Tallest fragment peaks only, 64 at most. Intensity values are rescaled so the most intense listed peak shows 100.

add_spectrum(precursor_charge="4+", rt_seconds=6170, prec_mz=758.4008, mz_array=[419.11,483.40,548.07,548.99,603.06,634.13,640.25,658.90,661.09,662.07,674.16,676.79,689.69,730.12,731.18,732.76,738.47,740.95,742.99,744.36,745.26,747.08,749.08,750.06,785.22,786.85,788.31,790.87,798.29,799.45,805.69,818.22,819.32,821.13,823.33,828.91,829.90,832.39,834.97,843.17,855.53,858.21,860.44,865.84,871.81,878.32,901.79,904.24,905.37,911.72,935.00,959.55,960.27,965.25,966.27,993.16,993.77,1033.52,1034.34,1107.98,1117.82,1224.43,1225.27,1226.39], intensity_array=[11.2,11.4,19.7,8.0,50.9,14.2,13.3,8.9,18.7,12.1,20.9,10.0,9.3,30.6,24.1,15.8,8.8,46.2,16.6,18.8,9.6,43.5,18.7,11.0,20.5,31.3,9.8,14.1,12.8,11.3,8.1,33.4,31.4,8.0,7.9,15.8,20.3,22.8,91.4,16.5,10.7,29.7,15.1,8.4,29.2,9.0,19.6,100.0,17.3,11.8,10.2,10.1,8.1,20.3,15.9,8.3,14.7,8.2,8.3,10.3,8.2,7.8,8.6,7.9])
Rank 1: (tmt)-LQYLAFMQPHLLGNEFTHLEFPR
Posterior probability: 99%
PTMs: a TMT 6/10/11-plex tag on the N-terminus | Molecular formula: C140[13C]4H213N34[15N]O35S | Theoretical neutral mass: 3029.5789 Da | Error: -1.6 ppm | Backbone bonds with an ion: 12 of 22 | From protein: Protein phosphatase 1H (Ppm1h, Q3UYC0) | Location: 314-336 | Taxon: Mus musculus | Measured neutral mass: 3029.574 Da | Order taken from the database: L1-Y3, M7-Q8, L12-T17, F21-R23
Labelled peaks: y15++ (904.24), y15+++ (603.06), b4+ (747.08), b5+ (818.22), y13++ (786.85), y12++ (730.12), b6+ (965.25), y4+ (548.07), y5+ (661.09), b6+ isotope (966.27), b3+ (634.13), y6+ (798.29), y3+ (419.11), y14++ (855.53), b17-H2O++ (1107.98), y17++ (1033.52), y4+ isotope (548.99), b8+ (1224.43)

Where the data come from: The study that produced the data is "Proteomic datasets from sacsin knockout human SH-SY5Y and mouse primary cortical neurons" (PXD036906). The sample was sourced from Mus musculus. Cleaved with trypsin. Fragmented by CID. Fragment tolerance: 0.5 m/z.